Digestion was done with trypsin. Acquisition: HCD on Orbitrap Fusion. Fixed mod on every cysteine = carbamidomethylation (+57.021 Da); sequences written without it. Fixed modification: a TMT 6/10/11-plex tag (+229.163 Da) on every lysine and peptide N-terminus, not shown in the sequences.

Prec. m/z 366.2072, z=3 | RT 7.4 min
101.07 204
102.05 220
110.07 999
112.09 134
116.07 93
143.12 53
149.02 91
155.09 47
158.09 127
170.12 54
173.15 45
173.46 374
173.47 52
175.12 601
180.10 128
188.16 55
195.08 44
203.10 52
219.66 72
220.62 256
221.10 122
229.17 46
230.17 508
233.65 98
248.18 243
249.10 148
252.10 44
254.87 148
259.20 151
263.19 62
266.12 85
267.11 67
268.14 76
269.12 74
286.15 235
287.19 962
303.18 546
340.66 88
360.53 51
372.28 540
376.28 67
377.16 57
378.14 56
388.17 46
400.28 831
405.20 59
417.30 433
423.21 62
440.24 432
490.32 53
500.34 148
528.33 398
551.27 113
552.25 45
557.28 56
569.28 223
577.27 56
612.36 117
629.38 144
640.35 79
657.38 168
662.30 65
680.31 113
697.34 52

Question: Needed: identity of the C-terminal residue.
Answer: That is arginine (R).

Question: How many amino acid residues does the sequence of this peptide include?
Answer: It has 7 residues.

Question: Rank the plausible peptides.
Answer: GLQEHQR - 99%

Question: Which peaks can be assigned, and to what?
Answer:
| m/z | ion |
|---|---|
| 175.12 | y_1 |
| 303.18 | y_2 |
| 440.24 | y_3 |
| 220.62 | y_3^2 |
| 569.28 | y_4 |
| 697.34 | y_5 |
| 287.19 | b_1 |
| 400.28 | b_2 |
| 528.33 | b_3 |
| 657.38 | b_4 |
| 158.09 | y_1-NH3 |
| 286.15 | y_2-NH3 |
| 423.21 | y_3-NH3 |
| 551.27 | y_4-H2O |
| 552.25 | y_4-NH3 |
| 680.31 | y_5-NH3 |
| 340.66 | y_5-NH3^2 |
| 640.35 | b_4-NH3 |
| 259.20 | a_1 |
| 372.28 | a_2 |
| 500.34 | a_3 |
| 629.38 | a_4 |
| 360.53 | p-NH3^3 |
| 249.10 | int(EH-H2O) |
| 266.12 | int(HQ) |
| 267.11 | int(EH) |
| 101.07 | imm Q |
| 102.05 | imm E |
| 110.07 | imm H |
| 112.09 | imm R-NH3 |
| 230.17 | tag ion |

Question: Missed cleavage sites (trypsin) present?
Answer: Missed cleavages: none.

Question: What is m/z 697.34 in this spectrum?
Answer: For m/z 697.34, the assignment is y_5: the last 5 residues (QEHQR), charge 1+.